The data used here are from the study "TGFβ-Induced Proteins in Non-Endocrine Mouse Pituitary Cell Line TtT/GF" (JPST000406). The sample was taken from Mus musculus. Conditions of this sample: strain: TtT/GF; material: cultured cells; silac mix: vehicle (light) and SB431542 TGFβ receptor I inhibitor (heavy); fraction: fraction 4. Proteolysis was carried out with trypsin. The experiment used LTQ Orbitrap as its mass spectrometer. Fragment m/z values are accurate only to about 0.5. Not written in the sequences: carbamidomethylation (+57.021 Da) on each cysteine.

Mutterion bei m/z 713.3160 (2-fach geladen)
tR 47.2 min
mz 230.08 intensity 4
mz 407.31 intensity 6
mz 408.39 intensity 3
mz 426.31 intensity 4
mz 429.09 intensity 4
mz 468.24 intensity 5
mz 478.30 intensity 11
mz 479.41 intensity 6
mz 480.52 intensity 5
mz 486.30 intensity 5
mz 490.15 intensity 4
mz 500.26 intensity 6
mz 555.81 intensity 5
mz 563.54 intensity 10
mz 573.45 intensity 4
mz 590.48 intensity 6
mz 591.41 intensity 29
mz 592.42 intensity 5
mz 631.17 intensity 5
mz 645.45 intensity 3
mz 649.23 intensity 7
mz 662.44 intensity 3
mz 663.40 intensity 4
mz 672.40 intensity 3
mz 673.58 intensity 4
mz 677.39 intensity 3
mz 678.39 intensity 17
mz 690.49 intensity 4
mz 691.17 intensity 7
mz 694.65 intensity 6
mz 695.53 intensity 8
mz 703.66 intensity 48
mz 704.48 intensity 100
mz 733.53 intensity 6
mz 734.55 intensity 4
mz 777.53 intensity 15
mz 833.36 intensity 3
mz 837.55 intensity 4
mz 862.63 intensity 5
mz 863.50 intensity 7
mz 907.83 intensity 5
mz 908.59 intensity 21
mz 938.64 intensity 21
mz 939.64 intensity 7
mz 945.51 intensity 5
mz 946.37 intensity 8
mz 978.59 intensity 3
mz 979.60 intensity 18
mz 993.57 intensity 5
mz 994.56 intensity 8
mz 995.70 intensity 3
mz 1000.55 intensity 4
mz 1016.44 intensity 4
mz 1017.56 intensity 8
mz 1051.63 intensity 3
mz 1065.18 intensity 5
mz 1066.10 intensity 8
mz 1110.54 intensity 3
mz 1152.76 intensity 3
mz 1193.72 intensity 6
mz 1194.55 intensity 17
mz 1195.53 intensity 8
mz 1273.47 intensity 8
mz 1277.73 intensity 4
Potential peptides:
1. EDAMAMVDHCLK[Label:13C(6)], 0.99
Chemical formula: C51[13C]6H94N16O20S3 | Mass error: -1.3 ppm | Share of listed intensity explained: 42% | Bonds covered: 9 of 11 | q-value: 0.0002
Annotation: y(3) (426.31) | y(4) (563.54) | y(5) (678.39) | y(6) (777.53) | y(7) (908.59) | y(8) (979.60) | y(9) (1110.54) | y(10)++ (591.41) | b(8) (863.50) | b(9) (1000.55) | b(11) (1273.47) | b(5)-H2O (500.26) | precursor-H2O++ (704.48)